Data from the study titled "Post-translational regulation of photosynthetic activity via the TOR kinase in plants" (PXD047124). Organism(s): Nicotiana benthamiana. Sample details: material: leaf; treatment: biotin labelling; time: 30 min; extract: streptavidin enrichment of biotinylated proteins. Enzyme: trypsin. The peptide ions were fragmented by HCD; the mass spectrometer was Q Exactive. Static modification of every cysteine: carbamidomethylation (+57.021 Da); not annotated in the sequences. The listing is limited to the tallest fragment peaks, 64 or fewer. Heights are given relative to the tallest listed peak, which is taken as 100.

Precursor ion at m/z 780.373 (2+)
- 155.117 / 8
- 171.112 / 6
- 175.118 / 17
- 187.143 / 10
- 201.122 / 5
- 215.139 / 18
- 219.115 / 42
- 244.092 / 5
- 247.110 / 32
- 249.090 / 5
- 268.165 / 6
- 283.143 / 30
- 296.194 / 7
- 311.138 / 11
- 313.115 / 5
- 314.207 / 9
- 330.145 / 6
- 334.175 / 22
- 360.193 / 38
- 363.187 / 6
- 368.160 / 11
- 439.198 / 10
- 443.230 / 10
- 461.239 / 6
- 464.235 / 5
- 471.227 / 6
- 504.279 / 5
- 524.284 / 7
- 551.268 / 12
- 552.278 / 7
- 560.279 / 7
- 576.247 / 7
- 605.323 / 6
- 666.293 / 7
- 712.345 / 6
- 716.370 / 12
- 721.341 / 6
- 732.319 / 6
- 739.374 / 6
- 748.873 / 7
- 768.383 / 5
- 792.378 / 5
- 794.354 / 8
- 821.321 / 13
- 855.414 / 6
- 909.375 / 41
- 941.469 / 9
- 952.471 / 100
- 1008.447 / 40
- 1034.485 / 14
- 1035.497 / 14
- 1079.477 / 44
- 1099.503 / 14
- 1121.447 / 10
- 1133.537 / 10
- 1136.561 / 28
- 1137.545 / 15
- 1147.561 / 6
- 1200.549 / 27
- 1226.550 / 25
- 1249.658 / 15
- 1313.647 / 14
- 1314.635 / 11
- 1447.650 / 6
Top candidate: M(ox)VLTM(ox)PSYTSLER
Estimated confidence: near certain
Next best: -
Calculated mass: 1558.7371 Da
Explained intensity: 40%
Residues whose order the peaks leave open: M1-V2, S10-E12
Fragment assignments:
- 155.117 / 8 [?]
- 171.112 / 6 [?]
- 175.118 / 17 [y1]
- 187.143 / 10 [?]
- 201.122 / 5 [?]
- 215.139 / 18 [?]
- 219.115 / 42 [a2]
- 244.092 / 5 [?]
- 247.110 / 32 [b2]
- 249.090 / 5 [?]
- 268.165 / 6 [?]
- 283.143 / 30 [?]
- 296.194 / 7 [b3-CH4SO]
- 311.138 / 11 [?]
- 313.115 / 5 [?]
- 314.207 / 9 [internal-VLT]
- 330.145 / 6 [?]
- 334.175 / 22 [?]
- 360.193 / 38 [b3]
- 363.187 / 6 [?]
- 368.160 / 11 [?]
- 439.198 / 10 [?]
- 443.230 / 10 [b4-H2O]
- 461.239 / 6 [b4]
- 464.235 / 5 [?]
- 471.227 / 6 [?]
- 504.279 / 5 [y4]
- 524.284 / 7 [?]
- 551.268 / 12 [?]
- 552.278 / 7 [?]
- 560.279 / 7 [?]
- 576.247 / 7 [?]
- 605.323 / 6 [y5]
- 666.293 / 7 [?]
- 712.345 / 6 [?]
- 716.370 / 12 [?]
- 721.341 / 6 [?]
- 732.319 / 6 [?]
- 739.374 / 6 [?]
- 748.873 / 7 [?]
- 768.383 / 5 [y6]
- 792.378 / 5 [?]
- 794.354 / 8 [?]
- 821.321 / 13 [?]
- 855.414 / 6 [y7]
- 909.375 / 41 [?]
- 941.469 / 9 [?]
- 952.471 / 100 [y8]
- 1008.447 / 40 [?]
- 1034.485 / 14 [?]
- 1035.497 / 14 [?]
- 1079.477 / 44 [?]
- 1099.503 / 14 [y9]
- 1121.447 / 10 [?]
- 1133.537 / 10 [?]
- 1136.561 / 28 [y10-CH4SO]
- 1137.545 / 15 [?]
- 1147.561 / 6 [?]
- 1200.549 / 27 [y10]
- 1226.550 / 25 [?]
- 1249.658 / 15 [?]
- 1313.647 / 14 [y11]
- 1314.635 / 11 [?]
- 1447.650 / 6 [?]